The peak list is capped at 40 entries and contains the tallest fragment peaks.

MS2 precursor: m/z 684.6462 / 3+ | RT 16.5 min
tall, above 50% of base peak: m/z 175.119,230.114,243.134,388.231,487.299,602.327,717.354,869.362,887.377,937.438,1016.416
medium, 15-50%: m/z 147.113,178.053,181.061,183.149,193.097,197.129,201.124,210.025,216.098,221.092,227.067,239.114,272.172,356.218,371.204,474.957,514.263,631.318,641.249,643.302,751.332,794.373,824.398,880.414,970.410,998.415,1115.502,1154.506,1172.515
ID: EDEERLDEVGYDDVGGVR, 99%
Monoisotopic mass: 2050.9080 Da
Error: +4.3 ppm
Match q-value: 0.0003
Peak assignments:
| m/z | ion |
|---|---|
| 487.30 | y5 |
| 937.44 | y9 |
| 388.23 | y4 |
| 717.35 | y7 |
| 602.33 | y6 |
| 1016.42 | b8 |
| 175.12 | y1 |
| 887.38 | b7 |
| 869.36 | b7-H2O |
| 193.10 | int GY-CO |
| 998.42 | b8-H2O |
| 880.41 | y8 |
| 1172.52 | b10 |
| 514.26 | int ERLD |
| 371.20 | y4-NH3 |
| 227.07 | b2-H2O |
| 221.09 | int GY |
| 1154.51 | b10-H2O |
| 641.25 | b5-H2O |

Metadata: This one is from Glycine max. Stem protein extract; anti-GFP magnetic bead co-IP; on-bead trypsin digestion; HLB cleanup; Easy-nLC 1000 C18 nano-LC, 150 min gradient; Q Exactive top-10 DDA, m/z 300–2000. Enzyme: trypsin. The instrument in this experiment was Q Exactive.